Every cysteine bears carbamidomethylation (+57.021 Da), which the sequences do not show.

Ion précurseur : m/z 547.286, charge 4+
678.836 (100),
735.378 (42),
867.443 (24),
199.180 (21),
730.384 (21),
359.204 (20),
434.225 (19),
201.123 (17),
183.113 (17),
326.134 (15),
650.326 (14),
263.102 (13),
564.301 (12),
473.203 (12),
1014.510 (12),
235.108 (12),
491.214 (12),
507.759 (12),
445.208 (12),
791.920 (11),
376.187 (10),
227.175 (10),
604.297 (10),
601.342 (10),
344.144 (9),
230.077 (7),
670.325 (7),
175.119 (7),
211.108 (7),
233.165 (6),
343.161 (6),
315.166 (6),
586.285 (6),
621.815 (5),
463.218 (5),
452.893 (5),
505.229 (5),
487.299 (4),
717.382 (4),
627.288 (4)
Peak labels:
- y1 +R, 175.119
- y3 +PS, 359.204
- y4 +K, 487.299
- y5 +N, 601.342
- y6 +E, 730.384
- y7 +H, 867.443
- y7++, 434.225
- y8 +F, 1014.510
- y8++, 507.759
- y9++ +L, 564.301
- y10++ +D, 621.815
- y11++ +G, 650.326
- y12++ +G, 678.836
- y12+++, 452.893
- y13++ +L, 735.378
- y14++ +L, 791.920
- b3 +EVD, 344.144
- b4 +F, 491.214
- b5 +I, 604.297
- b6 +L, 717.382
- y12-NH3++, 670.325
- b2-H2O, 211.108
- b3-H2O, 326.134
- b4-H2O, 473.203
- b5-H2O, 586.285
- a2, 201.123
- a4, 463.218
- IL-CO internal, 199.180
- IL internal, 227.175
- GGD internal, 230.077
- DF-CO internal, 235.108
- DF internal, 263.102
- LGGD internal, 343.161
- DFI internal, 376.187
Peptide matches: {"EVDFILLGGDLFHENKPSR": "99%"}
Modified residues: none
Calculated monoisotopic mass: 2185.1168 Da
Backbone bonds with an ion: 15 of 18
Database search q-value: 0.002
Source protein: Double-strand break repair protein MRE11 (MRE11, P49959)
Location: 51-69
Precursor neutral mass: 2185.115 Da
Termini: one end was not made by the enzyme
Order not fixed by the main ion series: E1-D3, P17-S18

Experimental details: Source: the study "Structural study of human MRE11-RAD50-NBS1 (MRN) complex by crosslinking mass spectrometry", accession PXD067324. Organism(s): Homo sapiens. Experimental condition: material: purified recombinant MRN complex with ATM and DNA; strain: Expi293F (expression host); treatment: BS3 crosslinking with 80 bp dsDNA, ATP and ATM; extract: in-gel trypsin digest. Proteolysis: trypsin. MS used: Orbitrap Exploris 480. Fragment peaks have been charge-reduced to 1+ wherever their charge could be determined.